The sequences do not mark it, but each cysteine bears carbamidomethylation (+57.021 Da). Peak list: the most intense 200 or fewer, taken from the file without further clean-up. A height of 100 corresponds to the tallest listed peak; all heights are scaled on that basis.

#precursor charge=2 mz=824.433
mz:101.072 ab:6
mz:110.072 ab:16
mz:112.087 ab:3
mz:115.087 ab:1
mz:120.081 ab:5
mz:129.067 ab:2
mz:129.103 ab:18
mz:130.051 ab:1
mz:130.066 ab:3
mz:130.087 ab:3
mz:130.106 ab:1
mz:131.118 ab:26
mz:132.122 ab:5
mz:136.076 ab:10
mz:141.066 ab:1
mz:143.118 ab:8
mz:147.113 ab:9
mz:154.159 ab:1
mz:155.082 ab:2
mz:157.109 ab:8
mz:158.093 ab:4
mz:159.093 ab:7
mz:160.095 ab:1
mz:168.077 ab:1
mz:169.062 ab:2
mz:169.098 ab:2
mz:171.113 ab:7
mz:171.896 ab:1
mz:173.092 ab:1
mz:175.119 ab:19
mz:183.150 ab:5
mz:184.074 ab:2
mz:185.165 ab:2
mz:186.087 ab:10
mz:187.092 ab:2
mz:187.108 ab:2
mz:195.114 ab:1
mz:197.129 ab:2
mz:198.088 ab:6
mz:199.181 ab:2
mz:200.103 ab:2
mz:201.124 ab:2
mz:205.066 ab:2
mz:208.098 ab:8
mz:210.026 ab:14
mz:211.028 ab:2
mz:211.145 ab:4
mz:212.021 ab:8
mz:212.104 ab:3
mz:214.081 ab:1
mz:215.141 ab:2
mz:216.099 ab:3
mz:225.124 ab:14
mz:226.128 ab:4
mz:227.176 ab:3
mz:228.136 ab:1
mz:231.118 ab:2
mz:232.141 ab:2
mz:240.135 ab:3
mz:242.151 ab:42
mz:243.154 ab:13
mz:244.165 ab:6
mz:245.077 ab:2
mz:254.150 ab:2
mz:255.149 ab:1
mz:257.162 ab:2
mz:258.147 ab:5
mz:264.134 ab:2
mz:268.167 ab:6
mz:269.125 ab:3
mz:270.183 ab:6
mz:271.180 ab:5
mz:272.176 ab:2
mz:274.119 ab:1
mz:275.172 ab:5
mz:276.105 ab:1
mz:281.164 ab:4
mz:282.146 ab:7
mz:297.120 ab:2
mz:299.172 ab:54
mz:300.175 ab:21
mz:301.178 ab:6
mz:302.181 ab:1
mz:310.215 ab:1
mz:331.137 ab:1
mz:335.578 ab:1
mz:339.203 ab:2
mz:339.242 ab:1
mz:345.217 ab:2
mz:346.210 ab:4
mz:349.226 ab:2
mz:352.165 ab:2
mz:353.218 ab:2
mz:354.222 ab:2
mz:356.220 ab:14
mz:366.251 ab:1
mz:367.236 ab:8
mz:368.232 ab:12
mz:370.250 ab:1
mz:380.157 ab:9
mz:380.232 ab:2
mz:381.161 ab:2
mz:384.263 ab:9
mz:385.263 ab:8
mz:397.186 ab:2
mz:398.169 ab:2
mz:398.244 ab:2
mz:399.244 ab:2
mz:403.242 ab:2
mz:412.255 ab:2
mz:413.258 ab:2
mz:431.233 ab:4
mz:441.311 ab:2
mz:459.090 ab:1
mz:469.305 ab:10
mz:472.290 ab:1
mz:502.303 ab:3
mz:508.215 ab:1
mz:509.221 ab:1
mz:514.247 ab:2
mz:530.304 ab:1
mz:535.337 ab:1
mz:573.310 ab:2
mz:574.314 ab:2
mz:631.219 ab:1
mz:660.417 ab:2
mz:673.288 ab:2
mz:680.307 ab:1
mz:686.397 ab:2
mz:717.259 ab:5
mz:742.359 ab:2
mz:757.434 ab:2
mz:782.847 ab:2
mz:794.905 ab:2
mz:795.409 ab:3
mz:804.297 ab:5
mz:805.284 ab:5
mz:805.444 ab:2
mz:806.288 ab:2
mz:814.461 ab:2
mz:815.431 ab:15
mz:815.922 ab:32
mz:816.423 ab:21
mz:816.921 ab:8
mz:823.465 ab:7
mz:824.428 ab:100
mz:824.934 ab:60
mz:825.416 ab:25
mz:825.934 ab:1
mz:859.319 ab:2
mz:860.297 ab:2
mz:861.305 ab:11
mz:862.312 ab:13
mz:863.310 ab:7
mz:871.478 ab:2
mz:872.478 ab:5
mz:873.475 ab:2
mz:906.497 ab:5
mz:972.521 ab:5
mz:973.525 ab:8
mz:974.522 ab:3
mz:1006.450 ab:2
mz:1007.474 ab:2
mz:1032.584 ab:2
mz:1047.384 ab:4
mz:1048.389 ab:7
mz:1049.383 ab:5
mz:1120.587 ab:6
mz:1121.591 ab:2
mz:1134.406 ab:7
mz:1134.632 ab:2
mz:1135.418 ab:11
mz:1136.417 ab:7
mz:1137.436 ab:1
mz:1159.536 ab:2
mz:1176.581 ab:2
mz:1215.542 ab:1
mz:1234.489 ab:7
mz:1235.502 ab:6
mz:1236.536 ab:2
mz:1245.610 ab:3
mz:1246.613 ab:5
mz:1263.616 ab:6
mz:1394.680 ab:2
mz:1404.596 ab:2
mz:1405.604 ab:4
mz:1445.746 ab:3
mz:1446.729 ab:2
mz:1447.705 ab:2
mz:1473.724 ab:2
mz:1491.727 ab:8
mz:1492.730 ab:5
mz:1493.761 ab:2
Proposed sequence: RPMEVETYLGSPIR
Chance of being right: 0.90
Chemical formula: C72H118N20O22S
Share of listed intensity explained: 31%
Backbone bonds with an ion: 9 of 13
Order not shown by the fragments: M3-E4, V5-E6, L9-G10, P12-I13
Annotated peaks: 112.087 (immonium R-NH3), 136.076 (immonium Y), 157.109 (y1-H2O), 158.093 (y1-NH3), 175.119 (y1), 271.180 (y2-NH3), 368.232 (y3-NH3), 472.290 (y4), 514.247 (b4), 742.359 (b6), 805.444 (y7), 815.431 (precursor-H2O(2+)), 815.922 (precursor-NH3(2+)), 816.423 (precursor-NH3(2+) 13C), 816.921 (precursor-NH3(2+) 13C2), 824.428 (precursor(2+)), 824.934 (precursor(2+) 13C), 906.497 (y8), 1006.450 (b8), 1134.632 (y10), 1159.536 (b10-NH3), 1176.581 (b10), 1245.610 (b11-H2O), 1246.613 (y11-NH3), 1263.616 (b11), 1394.680 (y12), 1445.746 (a13), 1473.724 (b13), 1491.727 (y13), 1492.730 (y13 13C)

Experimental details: Origin (species): Neurospora crassa. Sample details: strain: FGSC 2489; genotype: wild type; medium: Vogel's salts, pre-grown on 2% sucrose; treatment: D-xylose; dose: 2 mM; time: 2 minute. Proteins were cut into peptides with trypsin. Instrument used: Q Exactive.